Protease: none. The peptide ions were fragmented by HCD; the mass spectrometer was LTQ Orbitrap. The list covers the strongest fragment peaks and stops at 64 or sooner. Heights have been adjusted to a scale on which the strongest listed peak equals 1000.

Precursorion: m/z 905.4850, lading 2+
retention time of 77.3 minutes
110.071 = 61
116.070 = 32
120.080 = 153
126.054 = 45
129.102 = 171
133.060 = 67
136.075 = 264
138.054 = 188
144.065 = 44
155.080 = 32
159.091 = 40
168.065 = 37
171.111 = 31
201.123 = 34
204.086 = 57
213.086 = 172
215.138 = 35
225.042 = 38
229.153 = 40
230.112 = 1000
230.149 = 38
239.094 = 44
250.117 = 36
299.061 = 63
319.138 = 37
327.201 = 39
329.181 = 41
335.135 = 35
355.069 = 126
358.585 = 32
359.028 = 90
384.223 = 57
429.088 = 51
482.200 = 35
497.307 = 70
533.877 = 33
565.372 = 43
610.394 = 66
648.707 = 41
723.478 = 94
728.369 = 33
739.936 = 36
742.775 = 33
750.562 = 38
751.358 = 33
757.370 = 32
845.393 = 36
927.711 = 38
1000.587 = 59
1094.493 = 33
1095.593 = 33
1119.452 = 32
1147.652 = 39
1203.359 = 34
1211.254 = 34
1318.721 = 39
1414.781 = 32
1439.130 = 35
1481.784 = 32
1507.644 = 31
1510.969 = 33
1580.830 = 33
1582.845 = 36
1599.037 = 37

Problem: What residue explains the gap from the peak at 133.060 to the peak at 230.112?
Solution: The gap amounts to 97.052; the matching residue is proline (P) at residue mass 97.053.

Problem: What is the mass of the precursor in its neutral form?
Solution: 1808.955 Da, obtained as 2 × (m/z − 1.00728).

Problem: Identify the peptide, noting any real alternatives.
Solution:
- GPTKILLNYFGNYVPN, probability 0.99

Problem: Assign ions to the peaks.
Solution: Imm-F 120.08, y1 133.06, Imm-Y 136.08, b2 155.08, y2-NH3 213.09, y2 230.11, internal TK 230.15, internal FGN 319.14, internal PTK 327.20, y3 329.18, internal GNY 335.14, b4 384.22, internal NYFG 482.20, b5 497.31, b6 610.39, b7 723.48, b9 1000.59, b10 1147.65, b12 1318.72, b13 1481.78, b14 1580.83

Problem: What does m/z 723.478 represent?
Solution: The signal at m/z 723.478 corresponds to b7, namely the first 7 residues (GPTKILL), charge 1+.